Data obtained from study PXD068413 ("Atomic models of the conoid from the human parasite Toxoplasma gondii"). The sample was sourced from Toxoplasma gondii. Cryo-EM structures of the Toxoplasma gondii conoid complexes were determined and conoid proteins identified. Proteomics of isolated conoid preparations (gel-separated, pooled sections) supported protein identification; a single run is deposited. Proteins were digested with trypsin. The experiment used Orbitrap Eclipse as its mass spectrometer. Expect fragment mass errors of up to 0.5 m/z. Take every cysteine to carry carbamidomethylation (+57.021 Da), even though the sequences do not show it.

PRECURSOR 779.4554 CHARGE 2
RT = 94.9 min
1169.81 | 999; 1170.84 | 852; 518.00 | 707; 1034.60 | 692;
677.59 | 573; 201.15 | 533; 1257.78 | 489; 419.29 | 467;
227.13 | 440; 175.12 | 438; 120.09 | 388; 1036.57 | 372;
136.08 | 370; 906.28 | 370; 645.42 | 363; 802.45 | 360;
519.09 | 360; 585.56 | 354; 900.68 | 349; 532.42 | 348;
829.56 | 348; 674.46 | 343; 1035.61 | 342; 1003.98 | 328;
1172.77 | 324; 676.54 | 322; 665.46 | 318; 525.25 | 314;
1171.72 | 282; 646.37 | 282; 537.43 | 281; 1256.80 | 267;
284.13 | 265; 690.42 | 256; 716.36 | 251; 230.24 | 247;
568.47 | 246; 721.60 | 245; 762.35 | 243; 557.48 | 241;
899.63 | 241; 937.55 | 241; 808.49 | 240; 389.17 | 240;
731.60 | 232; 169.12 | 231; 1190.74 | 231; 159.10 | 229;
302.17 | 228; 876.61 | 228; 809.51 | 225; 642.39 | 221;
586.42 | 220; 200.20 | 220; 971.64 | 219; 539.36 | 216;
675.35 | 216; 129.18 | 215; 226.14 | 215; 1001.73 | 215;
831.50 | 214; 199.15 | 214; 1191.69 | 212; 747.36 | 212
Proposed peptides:
1) STISPATAALLLPFR - very high, 98%
Mods: none | Theoretical neutral mass: 1556.8926 Da | Error: +2.3 ppm | Share of listed intensity explained: 30% | Cleavages seen: 9 of 14 | From protein: Chorein N-terminal domain-containing protein (TGME49_248510, S8ERY5) | Protein positions: 5715-5729 | Species: Toxoplasma gondii | Precursor neutral mass: 1556.896 Da | Order not shown by the fragments: S1-I3, P5-A6, A9-L10, P13-F14
What each peak is: 1169.81 [y11] | 1170.84 [y11 M+1] | 419.29 [y3] | 175.12 [y1] | 120.09 [F immonium] | 645.42 [y5] | 585.56 [y11++] | 900.68 [y8] | 532.42 [y4] | 829.56 [y7] | 1256.80 [y12] | 284.13 [b3-H2O] | 389.17 [b4] | 302.17 [b3] | 539.36 [b6-H2O] | 1001.73 [y9]